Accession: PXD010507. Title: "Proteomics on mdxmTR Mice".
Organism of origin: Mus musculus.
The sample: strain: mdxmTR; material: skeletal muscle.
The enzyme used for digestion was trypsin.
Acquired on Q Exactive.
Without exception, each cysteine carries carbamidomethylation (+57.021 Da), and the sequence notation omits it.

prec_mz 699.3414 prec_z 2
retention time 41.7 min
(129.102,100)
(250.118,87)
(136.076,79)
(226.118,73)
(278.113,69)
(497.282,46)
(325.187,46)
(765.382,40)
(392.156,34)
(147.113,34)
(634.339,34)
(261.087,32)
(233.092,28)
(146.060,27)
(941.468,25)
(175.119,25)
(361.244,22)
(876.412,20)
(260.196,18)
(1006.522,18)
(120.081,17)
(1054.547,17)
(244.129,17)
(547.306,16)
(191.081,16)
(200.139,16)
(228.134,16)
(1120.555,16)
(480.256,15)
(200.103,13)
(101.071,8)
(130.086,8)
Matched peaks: 147.113 is y1 | 260.196 is y2 | 361.244 is y3 | 547.306 is y5 | 634.339 is y6 | 765.382 is y7 | 1006.522 is y9 | 1120.555 is y10 | 278.113 is b2 | 392.156 is b3 | 129.102 is y1-H2O | 130.086 is y1-NH3 | 876.412 is y8-NH3 | 261.087 is b2-NH3 | 250.118 is a2 | 200.139 is NL-CO internal | 228.134 is NL internal | 101.071 is imm(Q) | 136.076 is imm(Y)
First choice: NYNLQMSGETLK (very high)
Modifications: none | Chemical formula: C59H96N16O21S | Monoisotopic mass: 1396.6657 Da | Precursor error: +1.8 ppm | Intensity explained: 65% | Source protein: Ryanodine receptor 1 (Ryr1, E9PZQ0) | Residues: 920-931 | Organism: Mus musculus | Precursor neutral mass: 1396.668 Da | Order not fixed by the main ion series: N1-Y2, L4-Q5, G8-E9